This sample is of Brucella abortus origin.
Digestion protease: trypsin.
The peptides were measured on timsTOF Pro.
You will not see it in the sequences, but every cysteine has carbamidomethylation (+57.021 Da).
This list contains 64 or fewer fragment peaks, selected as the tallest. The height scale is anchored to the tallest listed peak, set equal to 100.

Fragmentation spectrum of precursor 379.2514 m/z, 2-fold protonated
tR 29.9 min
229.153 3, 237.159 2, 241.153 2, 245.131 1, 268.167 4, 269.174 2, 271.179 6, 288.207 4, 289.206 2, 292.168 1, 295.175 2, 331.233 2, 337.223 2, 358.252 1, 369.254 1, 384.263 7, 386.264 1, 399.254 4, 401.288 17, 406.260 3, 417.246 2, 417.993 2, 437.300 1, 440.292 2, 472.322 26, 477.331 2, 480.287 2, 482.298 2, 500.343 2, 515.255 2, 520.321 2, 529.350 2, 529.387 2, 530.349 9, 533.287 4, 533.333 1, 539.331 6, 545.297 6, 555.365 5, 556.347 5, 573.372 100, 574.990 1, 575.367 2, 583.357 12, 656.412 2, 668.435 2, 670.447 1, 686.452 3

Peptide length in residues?
A total of 7 residues.

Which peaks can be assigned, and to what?
  288.207 y2
  401.288 y3
  472.322 y4
  573.372 y5
  686.452 y6
  271.179 y2-NH3
  384.263 y3-NH3
  555.365 y5-H2O
  556.347 y5-NH3
  668.435 y6-H2O
  268.167 b3-H2O

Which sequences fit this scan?
ALTALIR (confidence 99%)